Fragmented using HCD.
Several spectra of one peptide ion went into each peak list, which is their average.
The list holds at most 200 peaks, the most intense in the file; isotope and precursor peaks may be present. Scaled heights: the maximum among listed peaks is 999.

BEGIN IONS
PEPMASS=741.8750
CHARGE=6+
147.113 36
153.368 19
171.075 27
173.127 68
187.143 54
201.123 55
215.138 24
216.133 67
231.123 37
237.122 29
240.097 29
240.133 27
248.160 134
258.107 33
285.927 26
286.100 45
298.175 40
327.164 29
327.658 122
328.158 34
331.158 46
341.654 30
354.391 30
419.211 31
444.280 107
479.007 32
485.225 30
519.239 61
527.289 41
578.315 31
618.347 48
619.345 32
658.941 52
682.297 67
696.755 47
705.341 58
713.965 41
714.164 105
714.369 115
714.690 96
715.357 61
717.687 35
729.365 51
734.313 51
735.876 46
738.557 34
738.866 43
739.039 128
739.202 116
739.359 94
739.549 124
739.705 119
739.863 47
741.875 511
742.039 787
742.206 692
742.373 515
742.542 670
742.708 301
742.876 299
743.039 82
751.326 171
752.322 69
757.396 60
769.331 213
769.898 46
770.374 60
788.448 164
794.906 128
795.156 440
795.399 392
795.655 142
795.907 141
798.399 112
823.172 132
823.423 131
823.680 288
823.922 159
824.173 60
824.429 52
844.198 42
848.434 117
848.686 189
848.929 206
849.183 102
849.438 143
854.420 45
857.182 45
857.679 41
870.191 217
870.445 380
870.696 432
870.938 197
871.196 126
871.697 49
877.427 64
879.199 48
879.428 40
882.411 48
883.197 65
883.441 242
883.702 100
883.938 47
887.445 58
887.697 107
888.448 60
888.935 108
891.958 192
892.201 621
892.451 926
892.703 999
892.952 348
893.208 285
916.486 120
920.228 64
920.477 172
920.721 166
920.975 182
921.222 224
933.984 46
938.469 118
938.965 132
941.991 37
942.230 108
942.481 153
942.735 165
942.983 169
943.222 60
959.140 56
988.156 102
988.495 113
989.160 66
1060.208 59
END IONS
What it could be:
1. SKDSTYSLSSTLTLSKADYEKHKVYAC(+57.02)EVTHQGLSSPVTK: 0.99
Formula: C193H309N51O67S
Order not shown by the fragments: S1-K2, S4-T5, S10-L14, K16-D18, Y19-K21, H22-K23, Y25-T30, G33-L34, P37-V38
Labelled peaks:
- 147.113: y1
- 216.133: b2
- 248.160: y2
- 331.158: b3
- 341.654: b6(2+)
- 444.280: y4
- 485.225: b9(2+)
- 519.239: b5
- 527.289: y10(2+)
- 618.347: y6
- 619.345: y6 iso1
- 682.297: b6
- 714.369: y19(3+)
- 738.866: parent-18(6+)
- 739.039: parent-17(6+)
- 739.202: parent-17(6+) iso1
- 739.359: parent-17(6+) iso2
- 741.875: parent(6+)
- 742.039: parent(6+) iso1
- 742.206: parent(6+) iso2
- 742.373: parent(6+) iso3
- 751.326: b7-18
- 752.322: b7-18 iso1
- 769.331: b7
- 788.448: y8
- 798.399: y15-18(2+)
- 854.420: y22(3+)
- 877.427: b17-17(2+)
- 882.411: b8
- 888.935: y16(2+)
- 916.486: y9
- 938.469: y17(2+)
- 938.965: y17(2+) iso1
- 959.140: y25(3+)
- 988.156: y26(3+)
- 988.495: y26(3+) iso1